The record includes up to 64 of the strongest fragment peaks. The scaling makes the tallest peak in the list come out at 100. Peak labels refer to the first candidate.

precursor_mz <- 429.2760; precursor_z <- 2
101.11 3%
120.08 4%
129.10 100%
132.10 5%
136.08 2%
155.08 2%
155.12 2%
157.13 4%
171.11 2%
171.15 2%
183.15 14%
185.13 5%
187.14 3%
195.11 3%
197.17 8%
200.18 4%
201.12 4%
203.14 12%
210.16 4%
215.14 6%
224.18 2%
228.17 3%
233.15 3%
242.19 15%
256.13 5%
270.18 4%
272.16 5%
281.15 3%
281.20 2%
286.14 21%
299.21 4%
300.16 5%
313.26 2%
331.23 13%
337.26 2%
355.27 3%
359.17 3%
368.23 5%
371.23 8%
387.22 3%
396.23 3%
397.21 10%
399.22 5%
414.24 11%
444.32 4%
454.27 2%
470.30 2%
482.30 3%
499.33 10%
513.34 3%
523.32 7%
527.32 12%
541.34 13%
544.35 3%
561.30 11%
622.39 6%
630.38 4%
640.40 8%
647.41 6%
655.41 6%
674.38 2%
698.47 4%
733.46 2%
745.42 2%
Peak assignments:
- 101.11: a1
- 185.13: y2-18
- 200.18: a2
- 203.14: y2
- 210.16: b2-18
- 228.17: b2
- 281.20: b3-18
- 286.14: internal VAD
- 299.21: b3
- 300.16: internal ADI
- 331.23: y3
- 355.27: internal IKL
- 396.23: b4-18
- 397.21: b4-17
- 399.22: internal VADI
- 414.24: b4
- 444.32: y4
- 470.30: internal DIKL
- 499.33: a5
- 527.32: b5
- 541.34: y5-18
- 630.38: y6
- 655.41: b6
Candidate: KVADIKLA - 99%
Modified residues: none
Calculated mass: 856.5382 Da
Matched intensity: 36%
Backbone bonds with an ion: 5 of 7
Source protein: Adenosylhomocysteinase (ahcy-1, P27604)
Protein positions: 9-16
Taxon: Caenorhabditis elegans
Observed mass: 856.537 Da
Residues the ladder does not order: K1-V2, L7-A8

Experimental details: The sample analysed here came from Caenorhabditis elegans. Sample details: strain: syp-4::ha(ie29); gfp::cosa-1(meIs8); genotype: HA-tagged SYP-4, GFP-tagged COSA-1; material: meiotic nuclei from germline; time: young adult (48 hours after L1); medium: peptone-enriched nematode growth medium with E. coli OP50; treatment: bait: anti-HA antibody (SYP-4::HA); extract: anti-HA immunoprecipitation, in-gel digestion. Protease used: chymotrypsin.